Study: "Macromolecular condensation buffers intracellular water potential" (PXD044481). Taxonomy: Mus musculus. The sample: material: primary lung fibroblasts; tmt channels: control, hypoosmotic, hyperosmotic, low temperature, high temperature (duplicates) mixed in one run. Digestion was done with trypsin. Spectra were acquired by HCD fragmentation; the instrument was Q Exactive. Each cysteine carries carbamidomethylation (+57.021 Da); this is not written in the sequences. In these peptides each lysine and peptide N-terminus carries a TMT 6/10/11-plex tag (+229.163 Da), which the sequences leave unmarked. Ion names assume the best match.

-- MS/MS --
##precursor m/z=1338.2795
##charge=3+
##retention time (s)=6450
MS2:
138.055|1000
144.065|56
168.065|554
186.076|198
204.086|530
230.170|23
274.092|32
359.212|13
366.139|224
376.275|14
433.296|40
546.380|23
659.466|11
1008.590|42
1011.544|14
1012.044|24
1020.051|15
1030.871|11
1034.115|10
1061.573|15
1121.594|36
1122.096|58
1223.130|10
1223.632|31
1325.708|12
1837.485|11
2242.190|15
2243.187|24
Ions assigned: {"y1 +K": 376.275, "y2 +G": 433.296, "y3 +L": 546.380, "y4 +I": 659.466, "y7 +GYE": 1008.590, "y10 +TTD": 1325.708, "b1 +E": 359.212, "oxonium HexNAc fragment": 138.055, "oxonium HexNAc fragment": 144.065, "oxonium HexNAc-2H2O": 168.065, "oxonium HexNAc-H2O": 186.076, "oxonium HexNAc": 204.086, "oxonium HexHexNAc": 366.139, "Y0 2+": 1020.051, "Y1 2+": 1121.594, "Y2 2+": 1223.130, "Y1": 2242.190, "whole tag": 230.170, "Y1 2+ isotope": 1122.096, "Y1 isotope": 2243.187}
Best candidate: EAGNITTDGYEILGK carrying about 1972 Da of N-glycan of unsettled composition, taking the precursor as the M+2 isotope peak, probability 90%
Measured neutral mass: 4011.817 Da